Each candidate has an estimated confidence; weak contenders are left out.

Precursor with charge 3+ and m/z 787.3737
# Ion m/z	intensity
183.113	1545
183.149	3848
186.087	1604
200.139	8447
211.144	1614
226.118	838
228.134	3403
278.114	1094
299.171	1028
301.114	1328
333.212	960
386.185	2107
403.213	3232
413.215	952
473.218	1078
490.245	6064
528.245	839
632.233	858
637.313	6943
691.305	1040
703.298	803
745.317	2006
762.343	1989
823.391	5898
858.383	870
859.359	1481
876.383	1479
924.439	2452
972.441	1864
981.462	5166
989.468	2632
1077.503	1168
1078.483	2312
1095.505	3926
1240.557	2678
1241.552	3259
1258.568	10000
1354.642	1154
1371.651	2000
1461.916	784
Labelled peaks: 403.213 is y3 | 490.245 is y4 | 637.313 is y5 | 823.391 is y6 | 924.439 is y7 | 981.462 is y8 | 1095.505 is y9 | 1258.568 is y10 | 1371.651 is y11 | 228.134 is b2 | 413.215 is b4 | 528.245 is b5 | 691.305 is b6 | 762.343 is b7 | 876.383 is b8 | 989.468 is b9 | 386.185 is y3-NH3 | 473.218 is y4-NH3 | 1077.503 is y9-H2O | 1078.483 is y9-NH3 | 1240.557 is y10-H2O | 1241.552 is y10-NH3 | 745.317 is b7-NH3 | 859.359 is b8-NH3 | 972.441 is b9-NH3 | 200.139 is a2 | 186.087 is internal GQ | 278.114 is internal YN | 299.171 is internal IGQ | 301.114 is internal GQD
Ranked matches:
#1 NIGQDYANLIYNGTWFSPMR	99%
Precursor error: -2.7 ppm; Cleavages seen: 15 of 19; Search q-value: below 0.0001; Protein match: Argininosuccinate synthase (argG, Q8KDE0); Position in protein: 304-323; Protein's organism: Chlorobaculum tepidum; Residues whose order the peaks leave open: N1-I2, G3-Q4, P18-R20

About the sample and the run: The material is from Chlorobaculum tepidum TLS. Experimental condition: material: whole cell lysate; time: 40 hours post incubation. The proteins underwent trypsin digestion. Peptides were fragmented with HCD.